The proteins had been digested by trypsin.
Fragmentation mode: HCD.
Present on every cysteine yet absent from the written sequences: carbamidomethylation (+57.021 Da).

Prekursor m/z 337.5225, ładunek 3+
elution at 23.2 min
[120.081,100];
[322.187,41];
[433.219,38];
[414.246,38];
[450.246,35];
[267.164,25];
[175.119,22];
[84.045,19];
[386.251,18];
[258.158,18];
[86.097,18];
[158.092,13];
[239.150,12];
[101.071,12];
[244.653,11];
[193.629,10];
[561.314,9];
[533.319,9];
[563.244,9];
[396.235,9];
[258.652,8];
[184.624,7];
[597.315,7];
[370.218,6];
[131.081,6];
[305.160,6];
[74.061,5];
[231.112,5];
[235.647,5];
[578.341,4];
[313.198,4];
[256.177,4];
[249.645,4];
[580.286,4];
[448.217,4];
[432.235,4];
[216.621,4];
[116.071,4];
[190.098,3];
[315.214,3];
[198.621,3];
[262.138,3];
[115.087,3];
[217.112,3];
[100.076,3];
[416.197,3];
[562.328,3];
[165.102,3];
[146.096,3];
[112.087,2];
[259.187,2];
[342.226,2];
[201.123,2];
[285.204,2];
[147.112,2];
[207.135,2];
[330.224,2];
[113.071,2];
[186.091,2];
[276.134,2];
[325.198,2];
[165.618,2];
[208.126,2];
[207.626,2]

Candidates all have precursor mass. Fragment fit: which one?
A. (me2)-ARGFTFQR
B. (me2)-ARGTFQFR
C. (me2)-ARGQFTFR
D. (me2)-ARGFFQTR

(B)
The b and y ions that match come to 6 for A, 10 for B, 5 for C and 4 for D.

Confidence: high
Peak labels:
* 120.08 = b(2)-NH3²⁺
* 322.19 = y(2)
* 433.22 = y(3)-NH3
* 414.25 = b(4)
* 450.25 = y(3)
* 175.12 = y(1)
* 84.05 = immonium Q-NH3
* 386.25 = a(4)
* 158.09 = y(1)-NH3
* 239.15 = b(2)-NH3
* 101.07 = immonium Q
* 561.31 = b(5)
* 533.32 = a(5)
* 396.24 = b(4)-H2O
* 597.32 = y(4)
* 305.16 = y(2)-NH3
* 74.06 = immonium T
* 313.20 = b(3)
* 256.18 = b(2)
* 580.29 = y(4)-NH3
* 432.24 = y(3)-H2O
* 198.62 = b(4)-H2O²⁺
* 217.11 = y(3)-NH3²⁺
* 100.08 = b(1)
* 112.09 = immonium R-NH3
* 285.20 = a(3)
* 276.13 = internal FQ
* 207.63 = b(4)²⁺